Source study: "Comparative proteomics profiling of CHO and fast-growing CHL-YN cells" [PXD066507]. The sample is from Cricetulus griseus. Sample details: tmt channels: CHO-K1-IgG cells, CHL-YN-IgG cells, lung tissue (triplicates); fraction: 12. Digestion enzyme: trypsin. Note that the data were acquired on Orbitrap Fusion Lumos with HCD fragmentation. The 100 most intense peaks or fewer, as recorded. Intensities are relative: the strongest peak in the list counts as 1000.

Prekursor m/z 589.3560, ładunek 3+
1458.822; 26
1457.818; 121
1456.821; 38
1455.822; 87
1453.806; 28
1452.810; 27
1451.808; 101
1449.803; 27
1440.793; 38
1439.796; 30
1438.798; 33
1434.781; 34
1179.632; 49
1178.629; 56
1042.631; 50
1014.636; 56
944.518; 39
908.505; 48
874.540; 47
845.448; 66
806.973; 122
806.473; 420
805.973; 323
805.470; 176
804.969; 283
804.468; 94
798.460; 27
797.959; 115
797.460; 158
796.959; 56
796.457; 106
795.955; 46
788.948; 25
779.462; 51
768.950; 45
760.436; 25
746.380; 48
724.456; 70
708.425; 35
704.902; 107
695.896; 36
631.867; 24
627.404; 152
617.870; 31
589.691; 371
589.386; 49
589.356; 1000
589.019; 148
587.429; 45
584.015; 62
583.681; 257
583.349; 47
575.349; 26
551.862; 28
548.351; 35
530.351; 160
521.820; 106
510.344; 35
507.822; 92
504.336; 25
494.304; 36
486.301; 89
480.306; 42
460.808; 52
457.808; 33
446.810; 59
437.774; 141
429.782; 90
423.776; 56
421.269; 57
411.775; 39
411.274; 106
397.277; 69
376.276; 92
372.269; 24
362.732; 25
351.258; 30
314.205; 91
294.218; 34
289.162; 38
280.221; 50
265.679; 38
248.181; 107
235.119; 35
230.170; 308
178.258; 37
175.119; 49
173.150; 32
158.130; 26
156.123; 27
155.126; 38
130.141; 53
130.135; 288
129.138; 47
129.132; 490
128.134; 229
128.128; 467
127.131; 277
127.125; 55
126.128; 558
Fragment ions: 376.276 y1+, 504.336 y2+, 708.425 y4+, 779.462 y5+, 908.505 y6+, 587.429 b1+, 294.218 b1++, 372.269 b2++, 429.782 b3++, 494.304 b4++, 631.867 b7++, 695.896 b8++, 421.269 b3-NH3++, 583.349 parent-H2O+++, 583.681 parent-NH3+++, 589.356 parent+++, 230.170 cleaved tag, 126.128 tag reporter, 127.125 tag reporter, 127.131 tag reporter, 128.128 tag reporter, 128.134 tag reporter, 129.132 tag reporter, 129.138 tag reporter, 130.135 tag reporter, 130.141 tag reporter, 584.015 parent-NH3+++ isotope, 589.691 parent+++ isotope
Peptide call: (tmt)-K(tmt)RDEAGFQK(tmt) (high)
Modified residues: a TMT 6/10/11-plex tag on the N-terminus, a TMT 6/10/11-plex tag on K1 and a TMT 6/10/11-plex tag on K9 | Chemical formula: C70[13C]12H135N18[15N]3O21 | Theoretical neutral mass: 1765.0455 Da | Mass error: +0.4 ppm | Intensity explained: 49% | Bond coverage: 7 of 8 | Order not fixed by the main ion series: G6-F7
Looks chimeric with: (tmt)-K(tmt)PHVVTVAGENR/3 at m/z 589.02, with 175.119 y1+, 289.162 y2+, 746.380 y7+, 845.448 y8+, 944.518 y9+, 1178.629 y11+